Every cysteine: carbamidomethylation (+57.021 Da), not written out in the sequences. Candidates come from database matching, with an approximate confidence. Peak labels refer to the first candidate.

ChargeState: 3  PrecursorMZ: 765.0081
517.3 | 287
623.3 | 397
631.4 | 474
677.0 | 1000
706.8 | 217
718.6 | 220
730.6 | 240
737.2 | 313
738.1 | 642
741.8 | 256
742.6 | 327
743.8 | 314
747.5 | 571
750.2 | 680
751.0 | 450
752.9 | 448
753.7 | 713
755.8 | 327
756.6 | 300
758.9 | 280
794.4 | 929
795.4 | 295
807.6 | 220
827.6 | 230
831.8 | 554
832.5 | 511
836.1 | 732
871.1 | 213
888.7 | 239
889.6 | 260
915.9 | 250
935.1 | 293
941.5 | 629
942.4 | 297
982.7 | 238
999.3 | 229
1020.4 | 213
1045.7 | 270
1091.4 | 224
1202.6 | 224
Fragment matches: y5 at 517.3; y6 at 631.4; y7 at 794.4; y8 at 941.5; y10 at 1202.6; y12 2+ at 730.6; y14 2+ at 836.1; b5 at 623.3; b8 at 1020.4; b9 at 1091.4; b11 2+ at 677.0; b12 2+ at 750.2; b13 2+ at 831.8; b17 2+ at 1045.7; y16-H2O 2+ at 935.1; y7 M+1 at 795.4; y8 M+1 at 942.4
Candidate: FMQTDPNWANFFYNPDTGK (90%)
PTMs: none | Formula: C106H141N25O31S | Monoisotopic mass: 2291.9946 Da | Backbone bonds with an ion: 9 of 18 | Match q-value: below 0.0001 | Measured neutral mass: 2292.002 Da | Stretches of unproven order: F1-D5, P6-N7, N10-F11, P15-T17, G18-K19

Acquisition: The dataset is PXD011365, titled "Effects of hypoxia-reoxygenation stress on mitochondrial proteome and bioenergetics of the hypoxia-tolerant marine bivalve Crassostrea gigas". Sampled organism(s): Magallana gigas. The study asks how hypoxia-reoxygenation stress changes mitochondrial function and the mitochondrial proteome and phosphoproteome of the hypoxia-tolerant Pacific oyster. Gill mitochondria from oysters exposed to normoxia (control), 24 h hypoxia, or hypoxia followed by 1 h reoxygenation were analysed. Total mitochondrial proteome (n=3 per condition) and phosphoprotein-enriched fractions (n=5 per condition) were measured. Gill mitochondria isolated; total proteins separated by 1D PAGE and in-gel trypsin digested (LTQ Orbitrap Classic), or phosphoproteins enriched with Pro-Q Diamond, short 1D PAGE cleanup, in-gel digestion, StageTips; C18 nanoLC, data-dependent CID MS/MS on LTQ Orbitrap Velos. Recorded for this sample: material: gill mitochondria; extract: phosphoprotein-enriched mitochondrial proteins. Digestion of the proteins employed trypsin. Fragments were measured at unit resolution, so match them within 0.5 m/z.